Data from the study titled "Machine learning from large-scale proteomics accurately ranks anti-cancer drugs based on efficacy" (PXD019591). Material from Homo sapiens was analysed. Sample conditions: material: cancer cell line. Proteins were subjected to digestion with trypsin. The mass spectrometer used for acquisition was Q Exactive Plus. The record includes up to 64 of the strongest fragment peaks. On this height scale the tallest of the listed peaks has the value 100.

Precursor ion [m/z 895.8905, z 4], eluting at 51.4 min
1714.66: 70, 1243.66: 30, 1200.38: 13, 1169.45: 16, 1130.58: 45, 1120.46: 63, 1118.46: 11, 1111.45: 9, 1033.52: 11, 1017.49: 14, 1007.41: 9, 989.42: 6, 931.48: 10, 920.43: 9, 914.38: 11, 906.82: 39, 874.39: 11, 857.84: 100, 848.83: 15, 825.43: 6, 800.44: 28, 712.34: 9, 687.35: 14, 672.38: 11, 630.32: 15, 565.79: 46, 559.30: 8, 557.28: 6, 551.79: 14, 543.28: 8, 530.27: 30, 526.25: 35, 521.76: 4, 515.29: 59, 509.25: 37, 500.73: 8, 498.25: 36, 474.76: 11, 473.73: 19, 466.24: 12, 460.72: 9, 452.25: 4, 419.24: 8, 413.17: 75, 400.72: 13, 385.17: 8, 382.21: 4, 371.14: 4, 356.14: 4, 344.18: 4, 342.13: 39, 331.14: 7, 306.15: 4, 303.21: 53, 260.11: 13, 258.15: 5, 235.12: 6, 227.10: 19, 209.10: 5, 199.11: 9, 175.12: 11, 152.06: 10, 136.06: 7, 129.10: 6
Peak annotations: y1 (175.12) | y2 (303.21) | y4 (515.29) | y4++ (258.15) | y5 (630.32) | y7 (874.39) | y8 (989.42) | y9 (1118.46) | y15++ (906.82) | y20++ (1169.45) | b4 (419.24) | b7 (672.38) | b8 (800.44) | b8++ (400.72) | b9 (931.48) | b9++ (466.24) | b10++ (530.27) | b11 (1130.58) | b11++ (565.79) | b12 (1243.66) | y15-H3PO4 (1714.66) | y15-H3PO4++ (857.84) | y16-H3PO4++ (914.38) | y18-H3PO4++ (1007.41) | y20-H3PO4++ (1120.46) | b10-NH3++ (521.76) | b11-NH3++ (557.28) | PE-CO internal (199.11) | HA internal (209.10) | PE internal (227.10) | PH internal (235.12) | QM internal (260.11) | PHA internal (306.15) | MQA internal (331.14) | PED internal (342.13) | PEE internal (356.14) | PGVQ internal (382.21) | PEDA internal (413.17) | PEDAI internal (526.25) | PHAPGV internal (559.30)
Ranking:
1. LPHAPGVQMQAIPEDAIPEES(+79.97)GDEDEDDPDKR	99%
Modifications: phosphorylation on S21; Chemical formula: C146H227N40O61PS; Calculated monoisotopic mass: 3579.5349 Da; Mass error: -0.6 ppm; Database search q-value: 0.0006; Taxon: Homo sapiens; Peptide ends: one end was not made by the enzyme